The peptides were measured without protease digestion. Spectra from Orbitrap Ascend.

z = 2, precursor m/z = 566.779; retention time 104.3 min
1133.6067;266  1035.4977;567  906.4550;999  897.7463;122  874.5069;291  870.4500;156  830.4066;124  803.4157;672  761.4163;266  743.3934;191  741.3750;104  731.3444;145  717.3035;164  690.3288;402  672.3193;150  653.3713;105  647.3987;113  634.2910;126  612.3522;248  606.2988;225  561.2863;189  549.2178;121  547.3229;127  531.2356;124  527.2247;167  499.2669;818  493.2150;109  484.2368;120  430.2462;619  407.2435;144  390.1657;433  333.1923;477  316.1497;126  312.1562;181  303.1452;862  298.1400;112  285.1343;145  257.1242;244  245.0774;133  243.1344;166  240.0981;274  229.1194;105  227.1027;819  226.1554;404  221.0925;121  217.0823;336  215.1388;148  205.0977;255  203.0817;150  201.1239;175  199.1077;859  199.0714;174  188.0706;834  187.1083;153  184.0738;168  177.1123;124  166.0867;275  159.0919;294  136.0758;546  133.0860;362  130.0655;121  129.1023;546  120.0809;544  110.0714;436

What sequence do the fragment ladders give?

The precursor m/z of 566.779 at charge 2+ translates to a neutral mass of 1131.543 Da.

The y-ion series, read from the C-terminus, with a start of 19.018 (water plus a proton):
y1 166.0867: +147.0689 = F
y2 303.1452: +137.0585 = H
y4 499.2669: +196.1217 = a gap that could be P + V
y5 612.3522: +113.0853 = L/I
y6 743.3934: +131.0412 = M
y7 906.4550: +163.0616 = Y
y8 1035.4977: +129.0427 = E
Delta mass, final y ion to intact peptide (MH+): 97.05 = P

b series, reading in from the N-terminus, initial value a proton (1.007):
b2 227.1027: +226.0954 = a gap that could be E + P
b3 390.1657: +163.0630 = Y
b5 634.2910: +244.1253 = a gap that could be F + P, or L/I + M
b6 731.3444: +97.0534 = P
b7 830.4066: +99.0622 = V
Last b ion to MH+ minus water: 284.13 = a gap that could be F + H

The matched peptide reads PEYMLPVHF and has a calculated mass of 1131.542 Da. The mass differences alone cannot distinguish L from I.

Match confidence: 99%
Fragment assignments:
906.4550  y7
303.1452  y2
199.1077  a2
227.1027  b2
499.2669  y4
1035.4977  y8
136.0758  imm(Y)
120.0809  imm(F)
110.0714  imm(H)
390.1657  b3
166.0867  y1
612.3522  y5
606.2988  a5
743.3934  y6
731.3444  b6
285.1343  y2-H2O
634.2910  b5
830.4066  b7
484.2368  b8 2+